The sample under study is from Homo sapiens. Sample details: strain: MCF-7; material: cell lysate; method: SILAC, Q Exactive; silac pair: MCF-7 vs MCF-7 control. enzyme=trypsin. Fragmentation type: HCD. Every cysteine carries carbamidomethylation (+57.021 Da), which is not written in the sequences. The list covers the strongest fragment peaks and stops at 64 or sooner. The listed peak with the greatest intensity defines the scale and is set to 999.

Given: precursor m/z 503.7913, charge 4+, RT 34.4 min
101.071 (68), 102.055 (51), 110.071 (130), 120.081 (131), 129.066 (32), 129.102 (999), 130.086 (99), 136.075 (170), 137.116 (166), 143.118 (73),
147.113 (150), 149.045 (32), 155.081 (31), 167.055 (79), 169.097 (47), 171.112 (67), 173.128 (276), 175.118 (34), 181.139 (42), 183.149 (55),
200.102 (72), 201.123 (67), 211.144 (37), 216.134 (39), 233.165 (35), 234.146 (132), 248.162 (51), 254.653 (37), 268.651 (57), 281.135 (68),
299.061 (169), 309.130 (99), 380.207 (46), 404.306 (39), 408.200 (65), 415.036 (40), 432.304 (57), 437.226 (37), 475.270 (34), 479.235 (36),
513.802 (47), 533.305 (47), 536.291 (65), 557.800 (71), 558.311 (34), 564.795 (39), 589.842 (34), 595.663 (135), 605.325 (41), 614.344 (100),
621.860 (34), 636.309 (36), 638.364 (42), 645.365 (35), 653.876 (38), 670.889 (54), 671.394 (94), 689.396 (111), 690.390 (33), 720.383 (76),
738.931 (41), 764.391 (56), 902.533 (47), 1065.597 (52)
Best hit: VKGGGHVAQIYAIRQSISK, 0.99
PTMs: none
Molecular formula: C89H150N28O25
Marked peaks: 129.102 y1-H2O+; 136.075 immonium Y; 147.113 y1+; 595.663 y17+++; 234.146 y2+; 110.071 immonium H; 689.396 y12++; 309.130 internal GGGH; 130.086 y1-NH3+; 101.071 immonium Q; 536.291 b6+; 268.651 b6++; 1065.597 y9+; 533.305 y9++; 902.533 y8+; 638.364 y18+++; 738.931 y13++; 216.134 y2-H2O+; 653.876 y11++; 211.144 b2-NH3+; 645.365 y11-NH3++; 589.842 y10++